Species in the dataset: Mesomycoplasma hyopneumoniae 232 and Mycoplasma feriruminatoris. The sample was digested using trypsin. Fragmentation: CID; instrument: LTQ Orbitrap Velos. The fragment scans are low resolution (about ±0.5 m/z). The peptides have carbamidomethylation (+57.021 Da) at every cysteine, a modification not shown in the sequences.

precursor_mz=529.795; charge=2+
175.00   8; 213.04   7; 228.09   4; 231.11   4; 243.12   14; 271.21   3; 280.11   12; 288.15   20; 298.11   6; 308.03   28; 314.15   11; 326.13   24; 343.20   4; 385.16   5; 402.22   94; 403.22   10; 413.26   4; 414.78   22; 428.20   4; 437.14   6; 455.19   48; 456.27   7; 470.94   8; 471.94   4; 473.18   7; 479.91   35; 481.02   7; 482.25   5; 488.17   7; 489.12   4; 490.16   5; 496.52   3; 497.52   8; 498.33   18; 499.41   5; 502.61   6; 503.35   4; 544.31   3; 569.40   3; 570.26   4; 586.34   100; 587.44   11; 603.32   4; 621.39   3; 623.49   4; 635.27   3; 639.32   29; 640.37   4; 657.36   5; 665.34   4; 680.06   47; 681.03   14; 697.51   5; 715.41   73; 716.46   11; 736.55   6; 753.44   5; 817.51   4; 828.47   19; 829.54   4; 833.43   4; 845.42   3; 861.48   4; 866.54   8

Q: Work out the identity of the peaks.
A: 288.15 is y2+ | 402.22 is y3+ | 586.34 is y5+ | 715.41 is y6+ | 828.47 is y7+ | 414.78 is y7++ | 231.11 is b2+ | 473.18 is b4+ | 544.31 is b5+ | 657.36 is b6+ | 271.21 is y2-NH3+ | 385.16 is y3-NH3+ | 498.33 is y4-NH3+ | 569.40 is y5-NH3+ | 213.04 is b2-H2O+ | 326.13 is b3-H2O+ | 455.19 is b4-H2O+ | 639.32 is b6-H2O+ | 753.44 is b7-H2O+ | 866.54 is b8-H2O+ | 403.22 is y3+ isotope | 456.27 is b4-H2O+ isotope | 499.41 is y4-NH3+ isotope | 587.44 is y5+ isotope | 640.37 is b6-H2O+ isotope | 716.46 is y6+ isotope | 829.54 is y7+ isotope

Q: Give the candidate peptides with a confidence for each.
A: ETIEALNIR [confident]

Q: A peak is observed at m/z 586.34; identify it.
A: The peak at m/z 586.34 belongs to y5+, i.e. the last 5 residues (ALNIR), charge 1+.

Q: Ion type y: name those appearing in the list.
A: y2, y3, y5, y6 and y7.